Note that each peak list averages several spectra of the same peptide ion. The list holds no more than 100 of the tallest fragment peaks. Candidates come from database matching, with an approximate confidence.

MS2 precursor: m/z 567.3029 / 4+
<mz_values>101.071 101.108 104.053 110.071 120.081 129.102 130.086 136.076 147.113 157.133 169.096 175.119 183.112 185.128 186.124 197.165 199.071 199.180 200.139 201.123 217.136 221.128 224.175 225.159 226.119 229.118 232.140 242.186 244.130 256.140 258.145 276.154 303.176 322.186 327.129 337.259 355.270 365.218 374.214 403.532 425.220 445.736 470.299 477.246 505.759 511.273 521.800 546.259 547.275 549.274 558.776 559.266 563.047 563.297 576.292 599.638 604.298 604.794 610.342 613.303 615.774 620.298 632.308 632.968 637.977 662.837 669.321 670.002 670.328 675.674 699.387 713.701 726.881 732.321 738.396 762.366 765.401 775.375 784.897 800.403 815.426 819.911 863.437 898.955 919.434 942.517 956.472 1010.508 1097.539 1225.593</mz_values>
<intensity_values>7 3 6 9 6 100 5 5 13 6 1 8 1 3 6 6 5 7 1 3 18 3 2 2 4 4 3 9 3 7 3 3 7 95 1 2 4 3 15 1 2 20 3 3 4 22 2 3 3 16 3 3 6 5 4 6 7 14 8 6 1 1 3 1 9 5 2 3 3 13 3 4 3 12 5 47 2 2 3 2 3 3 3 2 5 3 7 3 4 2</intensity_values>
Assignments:
175.119,y1
232.140,y2
303.176,y3
374.214,y4
511.273,y5
256.140,y5++
610.342,y6
738.396,y7
477.246,y9++
1010.508,y10
505.759,y10++
1097.539,y11
549.274,y11++
1225.593,y12
613.303,y12++
662.837,y13++
726.881,y14++
819.911,y16++
863.437,y17++
898.955,y18++
599.638,y18+++
956.472,y19++
637.977,y19+++
675.674,y20+++
242.186,b2
355.270,b3
470.299,b4
942.517,b9
425.220,y8-NH3++
604.298,y12-H2O++
604.794,y12-NH3++
224.175,b2-H2O
225.159,b2-NH3
337.259,b3-H2O
101.108,a1
563.047,p-NH3++++
101.071,imm(Q)
110.071,imm(H)
563.297,p-NH3++++ isotope
Suggested sequence: KLIDASADKVQSGSQQVHAAGR
How sure: very strong
Modifications: none; Monoisotopic mass: 2265.1826 Da; Share of listed intensity explained: 35%; Order not fixed by the main ion series: K1-L2, A7-D8, S14-Q15

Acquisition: Species sampled: Escherichia coli. How were the ions fragmented? By HCD.